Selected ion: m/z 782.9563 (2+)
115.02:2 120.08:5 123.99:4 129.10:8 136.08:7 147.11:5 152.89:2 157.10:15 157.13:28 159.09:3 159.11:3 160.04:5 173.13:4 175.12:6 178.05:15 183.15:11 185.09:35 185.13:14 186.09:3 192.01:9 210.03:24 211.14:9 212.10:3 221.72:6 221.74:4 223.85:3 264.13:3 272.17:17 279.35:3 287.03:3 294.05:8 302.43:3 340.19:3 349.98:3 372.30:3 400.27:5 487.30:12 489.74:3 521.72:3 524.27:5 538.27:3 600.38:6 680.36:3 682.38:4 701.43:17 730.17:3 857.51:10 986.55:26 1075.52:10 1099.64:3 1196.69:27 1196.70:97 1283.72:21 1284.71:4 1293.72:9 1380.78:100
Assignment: ALPSPIEK(fo)TISKPR 0.90
Mods: formylation on K8
Molecular formula: C70H121N19O21
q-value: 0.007
Stretches of unproven order: A1-L2
Peak labels: {"int(PS-CO)": 157.10, "a2": 157.13, "y1": 175.12, "int(LP-CO)": 183.15, "int(PS)": 185.09, "b2": 185.13, "int(LP)": 211.14, "y2": 272.17, "int(PIE)": 340.19, "y3": 400.27, "y4": 487.30, "int(PSPIE)": 524.27, "y5": 600.38, "int(PSPIEK(fo))": 680.36, "y12-NH3^2": 682.38, "y6": 701.43, "y7": 857.51, "y8": 986.55, "y9": 1099.64, "y10": 1196.70, "y11": 1283.72, "b12": 1293.72, "y12": 1380.78}

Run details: The sample was sourced from Homo sapiens. Sperm lysed in RIPA buffer, immunoprecipitated with anti-DNALI1 or IgG on protein A/G beads, separated by SDS-PAGE, silver stained, in-gel trypsin digested; nanoLC C18 95-min gradient, Orbitrap HCD DDA. The sample: material: sperm; treatment: IgG control immunoprecipitation; extract: immunoprecipitate, in-gel digest. For digestion, trypsin was used. Source instrument: Orbitrap Fusion. These are deconvoluted peaks, so an ion of higher charge, the precursor included, can appear at its 1+ m/z.